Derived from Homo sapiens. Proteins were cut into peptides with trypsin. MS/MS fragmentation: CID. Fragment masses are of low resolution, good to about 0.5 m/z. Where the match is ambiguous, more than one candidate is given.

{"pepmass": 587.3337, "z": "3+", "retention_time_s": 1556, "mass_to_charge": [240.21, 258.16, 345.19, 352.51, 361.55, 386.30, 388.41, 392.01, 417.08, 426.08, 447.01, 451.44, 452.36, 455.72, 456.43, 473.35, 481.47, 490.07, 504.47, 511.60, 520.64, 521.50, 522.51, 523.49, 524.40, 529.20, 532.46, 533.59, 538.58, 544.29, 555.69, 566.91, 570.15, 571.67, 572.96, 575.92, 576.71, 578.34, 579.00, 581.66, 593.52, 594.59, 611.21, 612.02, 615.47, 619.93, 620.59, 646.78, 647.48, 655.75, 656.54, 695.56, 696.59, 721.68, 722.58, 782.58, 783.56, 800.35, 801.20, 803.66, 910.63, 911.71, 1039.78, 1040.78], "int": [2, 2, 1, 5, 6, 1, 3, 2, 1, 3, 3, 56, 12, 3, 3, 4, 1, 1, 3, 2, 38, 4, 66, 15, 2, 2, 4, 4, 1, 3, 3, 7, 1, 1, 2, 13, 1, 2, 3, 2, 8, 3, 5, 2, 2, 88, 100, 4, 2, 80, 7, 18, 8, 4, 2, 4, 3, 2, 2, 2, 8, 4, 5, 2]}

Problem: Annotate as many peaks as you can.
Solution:
451.44: y_1
522.51: y_2
593.52: y_3
721.68: y_4
426.08: y_5 2+
532.46: b_3
695.56: b_4
782.58: b_5
392.01: b_5 2+
910.63: b_6
1039.78: b_7
520.64: b_7 2+
619.93: b_9 2+
655.75: b_10 2+
452.36: y_1 iso1
523.49: y_2 iso1
594.59: y_3 iso1
696.59: b_4 iso1
722.58: y_4 iso1
911.71: b_6 iso1
1040.78: b_7 iso1

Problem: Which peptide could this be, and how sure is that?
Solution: [+304.2071]-GGLYSQEQAAK[+304.2071] (99%)

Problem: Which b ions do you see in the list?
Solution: b3, b4, b5, b6, b7, b9 and b10.

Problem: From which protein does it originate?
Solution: Guanine nucleotide-binding protein-like 3-like protein (GNL3L, Q9NVN8), residues 376 to 386.

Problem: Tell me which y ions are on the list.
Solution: y1, y2, y3, y4 and y5.

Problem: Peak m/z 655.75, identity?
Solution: m/z 655.75 is due to b_10 2+, that is, the first 10 residues (GGLYSQEQAA), charge 2+.